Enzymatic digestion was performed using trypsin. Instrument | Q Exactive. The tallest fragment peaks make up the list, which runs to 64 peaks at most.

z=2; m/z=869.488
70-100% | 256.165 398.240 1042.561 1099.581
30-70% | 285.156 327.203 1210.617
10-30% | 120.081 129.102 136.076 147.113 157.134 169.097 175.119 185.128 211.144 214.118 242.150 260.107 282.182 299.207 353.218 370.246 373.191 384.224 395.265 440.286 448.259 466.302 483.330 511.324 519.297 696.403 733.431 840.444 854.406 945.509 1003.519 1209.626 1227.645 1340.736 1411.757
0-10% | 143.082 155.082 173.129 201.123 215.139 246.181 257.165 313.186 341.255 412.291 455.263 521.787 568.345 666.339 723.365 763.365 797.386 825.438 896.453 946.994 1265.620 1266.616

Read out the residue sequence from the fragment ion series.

The uncharged mass of the precursor at m/z 869.488 (2+) is 1736.961 Da.

y ladder (C-terminus first), start = water + proton (19.018):
y1 147.113: +128.095 = K
y2 246.181: +99.068 = V
y4 448.259: +202.078 = a gap that may be A + M, or D + S, or T + T (this step gives no order)
y5 519.297: +71.038 = A
y7 733.431: +214.134 = a gap that may be L/I + T (this step gives no order)
y9 945.509: +212.078 = a gap that may be D + P (this step gives no order)
y10 1042.561: +97.052 = P
y11 1099.581: +57.020 = G
y12 1227.645: +128.064 = Q
y13 1340.736: +113.091 = L/I
y14 1411.757: +71.021 = A
Spacing between the final y ion and MH+: 326.21 = a gap of unknown composition

The b ions, taken from the N-terminus, build up from a proton (1.007):
b2 143.082: +142.075 = a gap consistent with A + A
b3 256.165: +113.083 = L/I
b4 327.203: +71.038 = A
b5 398.240: +71.037 = A
b6 511.324: +113.084 = L/I
b8 696.403: +185.079 = a gap that may be A + N, or G + Q (this step gives no order)

Reading, N- to C-terminus: (142.075 Da)LAALQGP(212.078 Da)(214.134 Da)A(202.078 Da)VK (unresolved stretches are given as masses). Mass does not tell L from I, so L stands for either.

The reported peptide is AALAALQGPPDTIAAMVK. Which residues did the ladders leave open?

- AA: calculated 142.074, observed 142.075
- PD: calculated 212.080, observed 212.078
- TI: calculated 214.132, observed 214.134
- AM: calculated 202.078, observed 202.078
Total: 1736.949 Da calculated, 1736.961 Da from the precursor.

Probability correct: 0.90
Peak identities: 1099.581 = y(11) | 398.240 = b(5) | 1042.561 = y(10) | 256.165 = b(3) | 327.203 = b(4) | 1210.617 = y(12)-17 | 370.246 = a(5) | 511.324 = b(6) | 185.128 = internal-AL | 129.102 = y(1)-18 | 519.297 = y(5) | 1340.736 = y(13) | 1227.645 = y(12) | 733.431 = y(7) | 448.259 = y(4) | 483.330 = a(6) | 299.207 = a(4) | 242.150 = internal-LQ | 157.134 = internal-AL-28 | 147.113 = y(1) | 384.224 = internal-AALQ | 1411.757 = y(14) | 945.509 = y(9) | 1209.626 = y(12)-18 | 373.191 = internal-AAMV | 696.403 = b(8) | 246.181 = y(2) | 143.082 = b(2) | 155.082 = internal-GP | 521.787 = y(10)^2 | 313.186 = internal-ALQ | 215.139 = internal-TI